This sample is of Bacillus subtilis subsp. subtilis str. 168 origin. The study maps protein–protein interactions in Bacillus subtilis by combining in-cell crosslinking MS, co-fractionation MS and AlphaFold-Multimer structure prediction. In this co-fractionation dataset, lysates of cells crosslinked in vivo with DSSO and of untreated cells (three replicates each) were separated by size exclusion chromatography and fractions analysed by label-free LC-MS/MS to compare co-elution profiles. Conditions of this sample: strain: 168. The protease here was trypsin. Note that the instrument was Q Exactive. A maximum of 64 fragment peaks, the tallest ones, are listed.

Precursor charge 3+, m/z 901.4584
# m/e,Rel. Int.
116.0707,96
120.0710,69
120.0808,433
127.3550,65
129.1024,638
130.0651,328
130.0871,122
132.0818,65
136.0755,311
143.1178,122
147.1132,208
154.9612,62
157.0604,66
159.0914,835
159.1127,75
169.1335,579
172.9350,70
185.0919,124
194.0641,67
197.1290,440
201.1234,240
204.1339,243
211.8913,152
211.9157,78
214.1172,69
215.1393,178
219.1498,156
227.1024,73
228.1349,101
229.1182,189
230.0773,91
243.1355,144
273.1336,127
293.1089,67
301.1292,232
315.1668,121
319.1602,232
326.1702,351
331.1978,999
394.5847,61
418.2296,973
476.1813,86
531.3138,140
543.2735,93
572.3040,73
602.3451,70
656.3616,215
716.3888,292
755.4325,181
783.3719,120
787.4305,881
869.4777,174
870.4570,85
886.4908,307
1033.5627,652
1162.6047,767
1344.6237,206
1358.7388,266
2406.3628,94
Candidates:
1. GEKIDIVNWSSDPVEFVANALSPSK | confident, 99%
Molecular formula: C121H188N30O40 | Calculated mass: 2701.3599 Da | Matched intensity: 77% | Cleavages seen: 16 of 24 | Source protein: Transcription termination/antitermination protein NusA (nusA, P32727) | Location: 267-291 | Protein's organism: Bacillus subtilis | Neutral mass: 2701.353 Da
Peaks accounted for: 147.1132 y1, 331.1978 y3, 418.2296 y4, 531.3138 y5, 602.3451 y6, 716.3888 y7, 787.4305 y8, 886.4908 y9, 1033.5627 y10, 1162.6047 y11, 1358.7388 y13, 315.1668 b3, 543.2735 b5, 656.3616 b6, 755.4325 b7, 869.4777 b8, 1344.6237 b12, 129.1024 y1-H2O, 130.0871 y1-NH3, 169.1335 PV-CO internal, 185.0919 SP internal, 197.1290 PV internal, 201.1234 LS internal, 214.1172 VN internal, 229.1182 ID internal, 273.1336 NW-CO internal, 301.1292 NW internal, 326.1702 PVE internal, 476.1813 WSSD internal, 572.3040 PVEFV internal, 120.0808 Imm-F, 159.0914 Imm-W